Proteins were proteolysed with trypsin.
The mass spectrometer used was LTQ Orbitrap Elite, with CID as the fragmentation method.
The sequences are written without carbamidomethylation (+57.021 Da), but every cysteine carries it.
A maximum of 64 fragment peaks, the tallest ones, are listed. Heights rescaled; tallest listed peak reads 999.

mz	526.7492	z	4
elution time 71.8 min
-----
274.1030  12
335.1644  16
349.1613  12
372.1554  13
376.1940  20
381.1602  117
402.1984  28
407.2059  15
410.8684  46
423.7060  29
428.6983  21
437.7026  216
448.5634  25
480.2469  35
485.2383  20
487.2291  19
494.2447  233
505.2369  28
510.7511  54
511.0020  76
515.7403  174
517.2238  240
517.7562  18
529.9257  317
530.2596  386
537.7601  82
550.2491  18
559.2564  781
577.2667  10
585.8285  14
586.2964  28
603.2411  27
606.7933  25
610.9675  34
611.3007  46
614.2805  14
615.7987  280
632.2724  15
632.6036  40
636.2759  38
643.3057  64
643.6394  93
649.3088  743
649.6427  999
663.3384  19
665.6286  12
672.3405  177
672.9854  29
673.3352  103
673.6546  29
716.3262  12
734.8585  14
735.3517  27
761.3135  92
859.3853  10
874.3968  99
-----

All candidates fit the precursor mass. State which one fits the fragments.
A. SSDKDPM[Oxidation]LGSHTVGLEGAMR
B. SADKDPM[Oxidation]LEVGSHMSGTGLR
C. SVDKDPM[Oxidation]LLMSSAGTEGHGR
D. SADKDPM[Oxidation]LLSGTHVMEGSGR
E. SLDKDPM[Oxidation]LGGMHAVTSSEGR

D, SADKDPM[Oxidation]LLSGTHVMEGSGR. b and y ions with a match: 1 for A, 16 for B, 1 for C, 26 for D and 6 for E.

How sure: confident
What each peak is: 376.1940 y4 | 505.2369 y5 | 636.2759 y6 | 735.3517 y7 | 487.2291 y9 2+ | 515.7403 y10 2+ | 559.2564 y11 2+ | 615.7987 y12 2+ | 410.8684 y12 3+ | 672.3405 y13 2+ | 448.5634 y13 3+ | 529.9257 y15 3+ | 610.9675 y17 3+ | 649.3088 y18 3+ | 672.9854 y19 3+ | 274.1030 b3 | 402.1984 b4 | 517.2238 b5 | 614.2805 b6 | 761.3135 b7 | 381.1602 b7 2+ | 874.3968 b8 | 437.7026 b8 2+ | 494.2447 b9 2+ | 537.7601 b10 2+ | 734.8585 b14 2+ | 550.2491 y11-H2O 2+ | 606.7933 y12-H2O 2+ | 663.3384 y13-H2O 2+ | 372.1554 b7-H2O 2+ | 428.6983 b8-H2O 2+ | 485.2383 b9-H2O 2+ | 510.7511 prec-CH4SO 4+ | 511.0020 prec-CH4SO 4+ M+1 | 530.2596 y15 3+ M+1 | 611.3007 y17 3+ M+1 | 649.6427 y18 3+ M+1